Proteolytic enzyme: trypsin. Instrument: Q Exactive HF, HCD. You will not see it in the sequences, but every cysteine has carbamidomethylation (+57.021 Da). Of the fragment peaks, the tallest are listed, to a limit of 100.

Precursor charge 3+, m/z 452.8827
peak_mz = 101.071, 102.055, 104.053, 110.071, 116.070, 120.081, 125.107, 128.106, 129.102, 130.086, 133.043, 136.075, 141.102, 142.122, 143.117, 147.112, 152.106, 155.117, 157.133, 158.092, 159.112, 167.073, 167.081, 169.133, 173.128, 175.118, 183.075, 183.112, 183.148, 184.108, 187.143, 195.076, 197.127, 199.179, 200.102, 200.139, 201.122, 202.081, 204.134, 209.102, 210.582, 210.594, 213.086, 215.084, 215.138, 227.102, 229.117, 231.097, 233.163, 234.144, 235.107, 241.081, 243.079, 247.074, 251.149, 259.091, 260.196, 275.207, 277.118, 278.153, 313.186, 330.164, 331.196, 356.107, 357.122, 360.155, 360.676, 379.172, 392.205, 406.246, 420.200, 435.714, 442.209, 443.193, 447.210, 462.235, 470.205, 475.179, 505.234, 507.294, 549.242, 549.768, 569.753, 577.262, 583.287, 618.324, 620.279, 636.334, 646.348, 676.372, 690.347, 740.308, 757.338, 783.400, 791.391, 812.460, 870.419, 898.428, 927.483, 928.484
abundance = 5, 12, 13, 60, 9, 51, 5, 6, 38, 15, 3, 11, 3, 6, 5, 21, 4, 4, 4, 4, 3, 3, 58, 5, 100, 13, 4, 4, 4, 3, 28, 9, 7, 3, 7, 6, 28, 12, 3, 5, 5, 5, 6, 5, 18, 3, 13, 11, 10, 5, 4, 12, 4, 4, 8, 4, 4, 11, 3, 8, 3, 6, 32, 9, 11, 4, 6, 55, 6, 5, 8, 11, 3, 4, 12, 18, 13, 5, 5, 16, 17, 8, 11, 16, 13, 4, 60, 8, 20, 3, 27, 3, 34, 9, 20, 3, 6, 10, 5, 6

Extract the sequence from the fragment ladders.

The precursor appears at m/z 452.8827 with charge 3+; its neutral mass is 1355.626 Da.

Start at 19.018 (water plus a proton) and follow the y series from the C-terminus:
y1 147.112: +128.094 = K
y2 275.207: +128.095 = K
y3 406.246: +131.039 = M
y4 507.294: +101.048 = T
y5 636.334: +129.040 = E
y6 783.400: +147.066 = F
y7 898.428: +115.028 = D
Difference between MH+ and the last y ion: 458.21 = a gap, left open

b-ion series, N-terminus onward, starting at 1.007 (a proton):
b2 201.122: +200.115 = a mass that would fit L/I + S, or T + V
b3 330.164: +129.042 = E

Between the cleavages of b 330.164 and y 898.428, by the precursor mass: 129.05 = E

Sequence with mass gaps: [gap 200.115]EEDFETMKK.

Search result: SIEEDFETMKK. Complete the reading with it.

200.115: SI, 200.116 by calculation
Total: 1355.628 Da calculated, 1355.626 Da from the precursor.

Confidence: 99%
Marked peaks:
173.128 a2
120.081 immonium F
129.102 y1-H2O
201.122 b2
147.112 y1
507.294 y4
130.086 y1-NH3
104.053 immonium M
102.055 immonium E
447.210 p-NH3+++
275.207 y2
569.753 y9-H2O++
898.428 y7
783.400 y6
636.334 y5
330.164 b3
392.205 y6++
406.246 y3
505.234 y8-H2O++
618.324 y5-H2O
183.112 b2-H2O